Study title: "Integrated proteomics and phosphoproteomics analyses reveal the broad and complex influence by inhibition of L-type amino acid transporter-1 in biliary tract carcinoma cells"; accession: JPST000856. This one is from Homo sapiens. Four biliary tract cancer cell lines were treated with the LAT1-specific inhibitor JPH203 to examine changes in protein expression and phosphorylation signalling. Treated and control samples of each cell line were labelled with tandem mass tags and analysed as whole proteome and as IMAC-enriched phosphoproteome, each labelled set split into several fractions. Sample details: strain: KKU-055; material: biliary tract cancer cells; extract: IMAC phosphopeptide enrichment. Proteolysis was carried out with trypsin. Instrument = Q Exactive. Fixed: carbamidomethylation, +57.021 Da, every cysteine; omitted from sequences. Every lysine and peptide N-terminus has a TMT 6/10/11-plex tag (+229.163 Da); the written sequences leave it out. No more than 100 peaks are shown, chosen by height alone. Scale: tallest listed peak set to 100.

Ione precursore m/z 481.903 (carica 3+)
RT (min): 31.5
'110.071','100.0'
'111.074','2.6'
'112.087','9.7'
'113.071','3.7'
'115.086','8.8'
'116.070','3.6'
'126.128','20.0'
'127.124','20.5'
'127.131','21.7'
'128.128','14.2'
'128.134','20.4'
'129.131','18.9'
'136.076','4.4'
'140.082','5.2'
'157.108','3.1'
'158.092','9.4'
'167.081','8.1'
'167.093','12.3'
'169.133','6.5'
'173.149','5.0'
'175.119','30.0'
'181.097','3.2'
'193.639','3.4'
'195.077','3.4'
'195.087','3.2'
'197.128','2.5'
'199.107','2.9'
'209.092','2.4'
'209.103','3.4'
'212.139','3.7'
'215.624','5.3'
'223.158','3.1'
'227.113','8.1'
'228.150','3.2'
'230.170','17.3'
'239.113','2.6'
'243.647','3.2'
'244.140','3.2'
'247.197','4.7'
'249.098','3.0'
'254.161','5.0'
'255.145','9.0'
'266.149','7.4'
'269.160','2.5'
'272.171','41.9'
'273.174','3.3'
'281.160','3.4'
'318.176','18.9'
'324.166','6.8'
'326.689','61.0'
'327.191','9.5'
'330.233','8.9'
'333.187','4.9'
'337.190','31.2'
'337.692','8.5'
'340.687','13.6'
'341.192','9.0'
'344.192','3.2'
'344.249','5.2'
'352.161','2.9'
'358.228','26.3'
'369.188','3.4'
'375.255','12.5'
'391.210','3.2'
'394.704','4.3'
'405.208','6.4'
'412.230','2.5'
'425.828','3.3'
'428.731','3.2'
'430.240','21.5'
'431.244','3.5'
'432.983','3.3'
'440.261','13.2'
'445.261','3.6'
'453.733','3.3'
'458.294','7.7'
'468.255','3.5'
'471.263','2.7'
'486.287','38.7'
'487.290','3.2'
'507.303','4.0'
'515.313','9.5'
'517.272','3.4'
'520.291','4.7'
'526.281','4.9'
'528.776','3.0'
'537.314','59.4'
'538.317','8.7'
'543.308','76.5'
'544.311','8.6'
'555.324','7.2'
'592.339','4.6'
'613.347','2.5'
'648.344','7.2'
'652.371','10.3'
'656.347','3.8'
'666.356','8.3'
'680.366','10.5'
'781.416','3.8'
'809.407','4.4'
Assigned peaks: 175.119 (y1), 272.171 (y2), 358.228 (b1), 486.287 (b2), 543.308 (b3), 680.366 (b4), 340.687 (b4^2+), 809.407 (b5), 405.208 (b5^2+), 453.733 (b6^2+), 157.108 (y1-18), 158.092 (y1-17), 254.161 (y2-18), 255.145 (y2-17), 440.261 (y4-98), 537.314 (y5-98), 269.160 (y5-98^2+), 666.356 (y6-98), 526.281 (b3-17), 330.233 (a1), 458.294 (a2), 515.313 (a3), 652.371 (a4), 781.416 (a5), 167.093 (internal-GH-28), 169.133 (internal-PV-28), 195.087 (internal-GH), 197.128 (internal-PV), 110.071 (immonium H), 112.087 (immonium R-17), 230.170 (intact tag), 126.128 (reporter), 127.124 (reporter), 127.131 (reporter), 128.128 (reporter), 128.134 (reporter), 129.131 (reporter), 111.074 (immonium H isotope), 273.174 (y2 isotope), 341.192 (b4^2+ isotope), 487.290 (b2 isotope), 538.317 (y5-98 isotope), 544.311 (b3 isotope)
Assignment: QQGHEPVS[Phospho]PR
Conf.: very strong
PTMs: phosphorylation on S8
Elemental formula: C55[13C]4H96N18[15N]O21P
Calculated mass: 1442.6870 Da
Cleavages seen: 8 of 9
From protein: WW domain-containing adapter protein with coiled-coil (WAC, Q9BTA9)
Residues: 504-513
Neutral mass: 1442.687 Da
Order taken from the database: V7-S8